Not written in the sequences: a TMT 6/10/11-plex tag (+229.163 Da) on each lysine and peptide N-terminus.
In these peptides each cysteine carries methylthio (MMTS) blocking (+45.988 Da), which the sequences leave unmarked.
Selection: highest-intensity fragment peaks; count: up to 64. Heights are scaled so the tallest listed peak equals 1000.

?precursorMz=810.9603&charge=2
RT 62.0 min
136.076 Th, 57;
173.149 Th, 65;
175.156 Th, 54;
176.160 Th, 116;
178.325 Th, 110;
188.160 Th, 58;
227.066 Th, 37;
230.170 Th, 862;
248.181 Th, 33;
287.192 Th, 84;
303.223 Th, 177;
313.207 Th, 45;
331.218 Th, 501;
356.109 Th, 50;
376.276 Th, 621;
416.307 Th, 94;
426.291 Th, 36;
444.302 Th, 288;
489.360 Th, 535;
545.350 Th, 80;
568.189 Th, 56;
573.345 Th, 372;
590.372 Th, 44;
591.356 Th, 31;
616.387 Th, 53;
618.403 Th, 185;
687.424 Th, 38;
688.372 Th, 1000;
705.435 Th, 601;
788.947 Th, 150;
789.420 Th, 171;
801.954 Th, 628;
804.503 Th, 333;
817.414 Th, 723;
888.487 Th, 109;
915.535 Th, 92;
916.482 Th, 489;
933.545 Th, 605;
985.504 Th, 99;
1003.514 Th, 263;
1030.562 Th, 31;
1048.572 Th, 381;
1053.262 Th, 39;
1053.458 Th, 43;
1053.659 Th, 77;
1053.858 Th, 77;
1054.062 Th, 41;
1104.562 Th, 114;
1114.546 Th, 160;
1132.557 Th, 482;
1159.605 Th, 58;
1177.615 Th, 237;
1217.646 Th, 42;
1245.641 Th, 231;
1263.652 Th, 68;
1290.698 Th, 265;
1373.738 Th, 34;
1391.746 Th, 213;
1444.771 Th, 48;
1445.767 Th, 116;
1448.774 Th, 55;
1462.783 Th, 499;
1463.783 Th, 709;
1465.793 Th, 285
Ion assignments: 688.372 is b_4, 230.170 is whole tag, 817.414 is b_5, 801.954 is p-H2O++, 376.276 is y_1, 933.545 is y_6, 705.435 is y_4, 489.360 is y_2, 331.218 is b_1, 916.482 is b_6, 1132.557 is b_8, 1048.572 is y_7, 573.345 is b_3, 804.503 is y_5, 444.302 is b_2, 1290.698 is y_9, 1003.514 is b_7, 1177.615 is y_8, 1245.641 is b_9, 618.403 is y_3, 303.223 is a_1, 789.420 is a_5, 1114.546 is b_8-H2O, 1104.562 is a_8, 888.487 is a_6, 985.504 is b_7-H2O, 416.307 is a_2, 915.535 is y_6-H2O, 545.350 is a_3, 1159.605 is y_8-H2O, 1217.646 is a_9, 687.424 is y_4-H2O, 426.291 is b_2-H2O, 1030.562 is y_7-H2O
Peptide: TLEDQ(+0.98)VSELK, probability 99%
Elemental formula: C65[13C]8H123N13[15N]2O25 | Theoretical neutral mass: 1619.9024 Da | Share of listed intensity explained: 77% | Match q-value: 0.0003 | Precursor neutral mass: 1619.906 Da | Stretches of unproven order: none

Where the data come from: Taxonomy: Mus musculus. Sample conditions: strain: C57BL/6J; material: quadriceps muscle; extract: TiO2 phosphopeptide enrichment (acetyl-lysine flow-through); sex: male; mixed groups: young, aged, aged + Corylin, pooled reference. Proteolysis: trypsin. Which instrument? Orbitrap Fusion Lumos.